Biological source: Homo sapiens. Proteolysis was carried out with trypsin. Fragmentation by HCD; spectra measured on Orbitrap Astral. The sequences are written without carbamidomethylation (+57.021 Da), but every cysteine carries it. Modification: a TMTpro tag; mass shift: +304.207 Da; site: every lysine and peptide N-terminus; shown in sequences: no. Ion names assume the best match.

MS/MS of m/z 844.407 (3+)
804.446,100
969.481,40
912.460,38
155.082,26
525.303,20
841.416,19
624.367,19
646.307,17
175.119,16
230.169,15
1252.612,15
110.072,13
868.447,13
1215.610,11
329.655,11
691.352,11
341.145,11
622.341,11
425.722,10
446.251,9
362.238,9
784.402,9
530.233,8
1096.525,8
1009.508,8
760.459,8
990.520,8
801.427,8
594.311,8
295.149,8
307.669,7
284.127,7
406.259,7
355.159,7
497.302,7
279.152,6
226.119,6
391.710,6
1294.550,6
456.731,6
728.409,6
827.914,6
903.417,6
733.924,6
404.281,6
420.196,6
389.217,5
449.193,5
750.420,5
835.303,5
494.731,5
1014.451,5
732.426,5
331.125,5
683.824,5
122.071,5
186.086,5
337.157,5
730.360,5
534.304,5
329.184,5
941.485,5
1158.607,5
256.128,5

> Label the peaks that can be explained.
m/z 110.072: Imm-H
m/z 175.119: y1
m/z 186.086: int GAG
m/z 226.119: int AGP
m/z 284.127: int PGE
m/z 329.655: y5^2+
m/z 341.145: int GPGE
m/z 362.238: b1
m/z 497.302: a2
m/z 525.303: b2
m/z 594.311: y5-CH4SO
m/z 624.367: b3
m/z 784.402: b4
m/z 804.446: y7-CH4SO
m/z 841.416: b5
m/z 868.447: y7
m/z 912.460: b6
m/z 941.485: a7
m/z 969.481: b7
m/z 990.520: y9-CH4SO
m/z 1096.525: b20-H2O^2+
m/z 1158.607: y11-CH4SO
m/z 1252.612: b10

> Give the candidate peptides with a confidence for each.
GYVCGAGPGEGPAADPLHQAM[+15.9949]R
Probability: 0.99